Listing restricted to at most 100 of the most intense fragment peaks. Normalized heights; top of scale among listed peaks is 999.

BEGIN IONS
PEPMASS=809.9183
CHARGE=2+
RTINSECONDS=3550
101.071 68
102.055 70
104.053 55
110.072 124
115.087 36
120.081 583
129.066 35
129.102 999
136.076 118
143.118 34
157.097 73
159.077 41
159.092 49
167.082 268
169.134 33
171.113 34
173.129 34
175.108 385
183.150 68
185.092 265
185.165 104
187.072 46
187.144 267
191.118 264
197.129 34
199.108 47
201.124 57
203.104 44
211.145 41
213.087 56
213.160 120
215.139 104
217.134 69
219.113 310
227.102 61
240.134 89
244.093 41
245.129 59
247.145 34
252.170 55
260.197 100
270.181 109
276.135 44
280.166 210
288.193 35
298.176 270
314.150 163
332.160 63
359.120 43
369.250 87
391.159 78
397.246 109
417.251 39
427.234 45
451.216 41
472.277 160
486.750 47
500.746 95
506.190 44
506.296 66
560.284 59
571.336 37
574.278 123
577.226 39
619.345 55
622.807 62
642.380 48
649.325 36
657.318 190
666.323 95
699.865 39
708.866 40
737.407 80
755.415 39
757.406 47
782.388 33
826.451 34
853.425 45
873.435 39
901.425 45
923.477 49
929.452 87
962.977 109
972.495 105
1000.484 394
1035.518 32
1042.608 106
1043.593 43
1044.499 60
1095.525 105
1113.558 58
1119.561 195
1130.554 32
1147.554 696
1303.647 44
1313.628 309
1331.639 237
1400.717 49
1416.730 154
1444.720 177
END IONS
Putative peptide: FAGDDAPRAVFPSIVG 99%
Chemical formula: C74H111N19O22; Explained intensity: 66%; Cleavages seen: 11 of 15; Stretches of unproven order: F1-A2, P7-A9, V15-G16
Marked peaks:
- internal AG-CO, 101.071
- imm. F, 120.081
- internal AG, 129.066
- internal AV-CO, 143.118
- y2-H2O, 157.097
- internal DA-CO, 159.077
- internal PS-H2O, 167.082
- internal AV, 171.113
- internal SI-CO, 173.129
- y2, 175.108
- internal PS, 185.092
- internal IV-CO, 185.165
- internal DA, 187.072
- a2, 191.118
- internal SI, 201.124
- internal IV, 213.160
- internal FP-CO, 217.134
- b2, 219.113
- internal AGD, 244.093
- internal FP, 245.129
- internal VF, 247.145
- y3-H2O, 270.181
- b3, 276.135
- internal PSI-H2O, 280.166
- y3, 288.193
- internal PSI, 298.176
- internal FPS-H2O, 314.150
- internal FPS, 332.160
- internal AGDD, 359.120
- b4, 391.159
- internal PSIV, 397.246
- b9^2, 451.216
- y5, 472.277
- b10^2, 500.746
- b5, 506.190
- internal PRAVF, 571.336
- b11^2, 574.278
- b6, 577.226
- y6, 619.345
- b12^2, 622.807
- b13-H2O^2, 657.318
- b13^2, 666.323
- b9, 901.425
- a10, 972.495
- b10, 1000.484
- y10, 1042.608
- a11, 1119.561
- b11, 1147.554
- a13, 1303.647
- b13-H2O, 1313.628
- b13, 1331.639
- y14, 1400.717
- a14, 1416.730
- b14, 1444.720

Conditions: This one is from Siniperca chuatsi. Recorded for this sample: material: fermented fish (Chouguiyu); treatment: spontaneous fermentation; time: 8 days fermentation; extract: peptide extract (0.01 M HCl, ethanol deproteinised). Enzyme: none (no digestion step). Instrument: Q Exactive HF, HCD.